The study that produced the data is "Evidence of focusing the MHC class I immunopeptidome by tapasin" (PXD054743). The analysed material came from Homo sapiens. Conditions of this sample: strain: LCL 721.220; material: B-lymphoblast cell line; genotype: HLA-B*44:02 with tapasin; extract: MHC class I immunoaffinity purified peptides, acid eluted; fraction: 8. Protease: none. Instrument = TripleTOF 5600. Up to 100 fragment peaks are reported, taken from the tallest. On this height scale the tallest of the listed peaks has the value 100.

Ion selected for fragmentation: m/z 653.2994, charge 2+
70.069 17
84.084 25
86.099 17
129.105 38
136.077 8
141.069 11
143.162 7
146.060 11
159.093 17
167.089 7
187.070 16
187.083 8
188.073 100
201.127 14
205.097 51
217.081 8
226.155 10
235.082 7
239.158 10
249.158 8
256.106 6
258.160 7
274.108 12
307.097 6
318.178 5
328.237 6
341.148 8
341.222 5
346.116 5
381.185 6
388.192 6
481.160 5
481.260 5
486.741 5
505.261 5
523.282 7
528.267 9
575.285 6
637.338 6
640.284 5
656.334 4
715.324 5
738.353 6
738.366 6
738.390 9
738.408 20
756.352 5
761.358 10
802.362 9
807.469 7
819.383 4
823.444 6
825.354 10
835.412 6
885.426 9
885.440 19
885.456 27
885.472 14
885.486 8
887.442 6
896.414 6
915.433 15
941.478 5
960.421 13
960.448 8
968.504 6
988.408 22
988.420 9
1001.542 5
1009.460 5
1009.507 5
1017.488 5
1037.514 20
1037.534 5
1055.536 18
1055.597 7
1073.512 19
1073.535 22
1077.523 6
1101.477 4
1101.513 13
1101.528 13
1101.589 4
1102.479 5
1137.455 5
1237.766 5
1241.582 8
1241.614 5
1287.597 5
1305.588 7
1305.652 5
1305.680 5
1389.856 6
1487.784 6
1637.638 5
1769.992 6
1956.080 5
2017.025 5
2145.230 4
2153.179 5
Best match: GESM[Oxidation]FTRYLW (very strong)
PTMs: oxidation on M4 | Molecular formula: C60H84N14O17S | Theoretical neutral mass: 1304.5860 Da | Backbone bonds with an ion: 8 of 9 | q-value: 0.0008 | Protein's organism: Homo sapiens | Precursor neutral mass: 1304.584 Da | Order not shown by the fragments: G1-E2
Identified fragments:
86.099  Imm-L/I
136.077  Imm-Y
159.093  Imm-W
187.070  b2
205.097  y1
274.108  b3
318.178  y2
637.338  y4
738.390  y5
761.358  b7-CH4SO
825.354  b7
885.456  y6
960.421  a8
988.420  b8
1073.512  a9
1101.513  b9
1305.588  parent